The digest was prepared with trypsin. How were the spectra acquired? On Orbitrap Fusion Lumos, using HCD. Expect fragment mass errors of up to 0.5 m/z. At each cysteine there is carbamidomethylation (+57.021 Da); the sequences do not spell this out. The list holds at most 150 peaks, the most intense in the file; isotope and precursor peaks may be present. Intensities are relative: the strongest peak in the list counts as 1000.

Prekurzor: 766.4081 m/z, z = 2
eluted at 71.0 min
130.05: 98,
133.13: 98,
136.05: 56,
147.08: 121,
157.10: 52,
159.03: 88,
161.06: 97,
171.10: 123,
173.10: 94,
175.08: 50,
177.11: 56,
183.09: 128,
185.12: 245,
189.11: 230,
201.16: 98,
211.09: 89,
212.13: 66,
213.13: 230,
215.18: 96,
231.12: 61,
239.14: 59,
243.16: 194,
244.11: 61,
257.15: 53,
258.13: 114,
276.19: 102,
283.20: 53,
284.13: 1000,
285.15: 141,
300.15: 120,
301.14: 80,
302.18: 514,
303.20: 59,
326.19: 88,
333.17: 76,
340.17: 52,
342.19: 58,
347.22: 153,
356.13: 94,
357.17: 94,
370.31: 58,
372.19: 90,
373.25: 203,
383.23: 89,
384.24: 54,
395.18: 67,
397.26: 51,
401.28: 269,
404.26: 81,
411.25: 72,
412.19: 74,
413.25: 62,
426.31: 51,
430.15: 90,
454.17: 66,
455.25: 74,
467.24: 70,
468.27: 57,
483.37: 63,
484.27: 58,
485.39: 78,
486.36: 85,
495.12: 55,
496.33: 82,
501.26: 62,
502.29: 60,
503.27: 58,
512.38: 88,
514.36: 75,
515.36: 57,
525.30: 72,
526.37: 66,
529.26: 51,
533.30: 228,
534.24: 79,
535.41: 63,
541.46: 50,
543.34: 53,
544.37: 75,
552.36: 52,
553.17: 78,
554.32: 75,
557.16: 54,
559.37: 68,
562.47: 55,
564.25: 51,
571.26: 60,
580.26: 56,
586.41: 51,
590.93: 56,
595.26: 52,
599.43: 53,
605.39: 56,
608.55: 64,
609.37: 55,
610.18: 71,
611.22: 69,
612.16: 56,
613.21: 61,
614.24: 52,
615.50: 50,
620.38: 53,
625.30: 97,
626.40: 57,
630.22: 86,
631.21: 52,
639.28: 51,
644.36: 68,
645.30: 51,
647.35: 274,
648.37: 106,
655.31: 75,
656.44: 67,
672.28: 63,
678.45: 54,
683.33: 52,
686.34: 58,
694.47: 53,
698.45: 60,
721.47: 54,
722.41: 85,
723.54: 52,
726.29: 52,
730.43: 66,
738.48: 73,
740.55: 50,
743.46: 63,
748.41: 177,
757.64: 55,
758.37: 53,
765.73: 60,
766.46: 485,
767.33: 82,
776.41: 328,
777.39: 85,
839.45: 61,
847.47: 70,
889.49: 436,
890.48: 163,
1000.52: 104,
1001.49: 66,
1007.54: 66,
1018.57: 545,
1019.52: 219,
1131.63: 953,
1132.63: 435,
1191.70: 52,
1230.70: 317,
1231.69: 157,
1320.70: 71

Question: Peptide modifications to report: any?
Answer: No, none.

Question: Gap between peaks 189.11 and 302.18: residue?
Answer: The residue mass of leucine or isoleucine (L/I) is 113.08, which matches the gap of 113.07.

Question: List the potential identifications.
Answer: TSLVLELENWAEK
Est. probability: 0.99
Other contenders: -

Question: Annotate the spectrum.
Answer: y1 = 147.08, Imm-W = 159.03, a2 = 161.06, b2-H2O = 171.10, b2 = 189.11, y2 = 276.19, b3-H2O = 284.13, b3 = 302.18, y3 = 347.22, a4 = 373.25, b4-H2O = 383.23, b4 = 401.28, a5 = 486.36, b5-H2O = 496.33, b5 = 514.36, y4 = 533.30, y4 13C = 534.24, b6-H2O = 625.30, y5 = 647.35, y5 13C = 648.37, b7-H2O = 738.48, y6-H2O = 758.37, y6 = 776.41, y6 13C = 777.39, y7 = 889.49, y7 13C = 890.48, y8-H2O = 1000.52, y8 = 1018.57, y8 13C = 1019.52, y9 = 1131.63, y9 13C = 1132.63, y10 = 1230.70, y10 13C = 1231.69